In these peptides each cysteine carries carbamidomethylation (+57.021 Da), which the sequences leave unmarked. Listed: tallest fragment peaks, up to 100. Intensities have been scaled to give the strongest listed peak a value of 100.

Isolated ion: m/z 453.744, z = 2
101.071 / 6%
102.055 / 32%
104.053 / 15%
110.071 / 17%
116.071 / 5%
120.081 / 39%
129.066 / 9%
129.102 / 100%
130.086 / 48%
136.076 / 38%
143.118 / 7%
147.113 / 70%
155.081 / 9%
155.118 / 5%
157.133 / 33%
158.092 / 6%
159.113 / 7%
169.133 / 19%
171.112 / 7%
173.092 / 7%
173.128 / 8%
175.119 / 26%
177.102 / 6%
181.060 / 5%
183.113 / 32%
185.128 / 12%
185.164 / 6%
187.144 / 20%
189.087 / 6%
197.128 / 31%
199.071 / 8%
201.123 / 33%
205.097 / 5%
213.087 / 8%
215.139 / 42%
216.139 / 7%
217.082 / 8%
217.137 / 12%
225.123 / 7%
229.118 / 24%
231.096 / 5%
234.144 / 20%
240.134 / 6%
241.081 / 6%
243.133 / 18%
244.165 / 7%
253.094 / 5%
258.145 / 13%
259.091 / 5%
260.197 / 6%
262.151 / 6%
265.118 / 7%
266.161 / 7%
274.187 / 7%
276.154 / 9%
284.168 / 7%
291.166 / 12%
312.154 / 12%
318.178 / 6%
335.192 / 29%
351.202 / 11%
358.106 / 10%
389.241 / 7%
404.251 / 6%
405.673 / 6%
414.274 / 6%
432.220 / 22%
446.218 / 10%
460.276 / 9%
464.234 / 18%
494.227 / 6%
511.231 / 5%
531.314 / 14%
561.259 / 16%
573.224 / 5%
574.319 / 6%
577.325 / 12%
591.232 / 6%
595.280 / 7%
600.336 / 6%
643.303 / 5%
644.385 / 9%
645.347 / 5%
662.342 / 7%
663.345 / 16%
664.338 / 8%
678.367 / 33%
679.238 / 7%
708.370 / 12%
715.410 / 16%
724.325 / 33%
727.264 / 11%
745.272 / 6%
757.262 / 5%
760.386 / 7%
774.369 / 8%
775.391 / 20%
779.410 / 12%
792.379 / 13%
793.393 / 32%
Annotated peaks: 147.113 (y1 +K), 234.144 (y2 +S), 335.192 (y3 +T), 464.234 (y4 +E), 678.367 (y6 +TL), 793.393 (y7 +D), 229.118 (b2 +LD), 129.102 (y1-H2O), 130.086 (y1-NH3), 312.154 (b3-H2O), 201.123 (a2), 102.055 (Imm-E)
Proposed peptide: LDTLETSK (very high, 99%)
Modifications: none; Theoretical neutral mass: 905.4706 Da; Explained intensity: 31%; Organism: Homo sapiens; Measured neutral mass: 905.473 Da; Stretches of unproven order: T3-L4

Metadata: Species sampled: Homo sapiens. The peptides result from digestion with trypsin. Acquired on Q Exactive Plus with HCD.